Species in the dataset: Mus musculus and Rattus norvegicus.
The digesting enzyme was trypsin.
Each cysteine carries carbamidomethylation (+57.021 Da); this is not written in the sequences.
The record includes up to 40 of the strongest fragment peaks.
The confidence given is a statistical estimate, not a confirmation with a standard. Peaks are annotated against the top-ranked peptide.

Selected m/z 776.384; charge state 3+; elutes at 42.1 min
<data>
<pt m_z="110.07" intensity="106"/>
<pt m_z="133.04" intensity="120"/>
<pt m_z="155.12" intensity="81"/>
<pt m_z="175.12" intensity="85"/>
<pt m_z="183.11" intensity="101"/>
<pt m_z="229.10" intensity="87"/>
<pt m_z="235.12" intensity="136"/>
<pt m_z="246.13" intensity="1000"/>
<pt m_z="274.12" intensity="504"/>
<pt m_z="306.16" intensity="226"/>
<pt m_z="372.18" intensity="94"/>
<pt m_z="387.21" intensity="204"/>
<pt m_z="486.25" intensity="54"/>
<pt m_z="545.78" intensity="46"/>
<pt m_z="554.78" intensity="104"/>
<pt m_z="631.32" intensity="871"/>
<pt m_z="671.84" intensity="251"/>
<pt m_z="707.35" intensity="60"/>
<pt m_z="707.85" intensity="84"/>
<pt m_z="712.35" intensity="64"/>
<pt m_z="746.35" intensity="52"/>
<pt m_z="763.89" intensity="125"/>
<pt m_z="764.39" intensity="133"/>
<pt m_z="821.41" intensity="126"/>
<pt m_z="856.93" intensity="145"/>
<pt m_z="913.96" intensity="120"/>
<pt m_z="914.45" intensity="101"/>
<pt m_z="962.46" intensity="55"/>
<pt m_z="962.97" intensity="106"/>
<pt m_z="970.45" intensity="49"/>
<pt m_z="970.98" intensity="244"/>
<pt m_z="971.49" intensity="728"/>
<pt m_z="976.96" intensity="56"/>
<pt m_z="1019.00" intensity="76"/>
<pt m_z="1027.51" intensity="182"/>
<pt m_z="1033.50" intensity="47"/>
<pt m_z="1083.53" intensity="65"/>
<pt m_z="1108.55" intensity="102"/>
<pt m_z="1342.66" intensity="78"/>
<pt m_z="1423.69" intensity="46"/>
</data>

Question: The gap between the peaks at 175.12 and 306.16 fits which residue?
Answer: Taking the difference yields 131.04, in agreement with methionine (M), residue mass 131.04.

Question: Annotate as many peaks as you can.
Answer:
110.07 imm. H
133.04 a1
175.12 y1
235.12 int. PH
246.13 a2
274.12 b2
306.16 y2
372.18 int. PHH
387.21 b3
486.25 y8^2
545.78 y9-H2O^2
554.78 y9^2
631.32 y5
671.84 y11^2
707.35 y12^2
707.85 y12^2 isotope
712.35 int. PHHPKD
746.35 y6
763.89 y13^2
764.39 y13^2 isotope
821.41 y14^2
856.93 y15^2
913.96 y16^2
914.45 b8
962.46 y17-NH3^2
962.97 y17-NH3^2 isotope
970.98 y17^2
971.49 y8
1019.00 y18-NH3^2
1027.51 y18^2
1108.55 y9
1342.66 y11

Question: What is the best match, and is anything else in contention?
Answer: CLLNNADLAPHHPKDPVEMR
Certainty: 0.99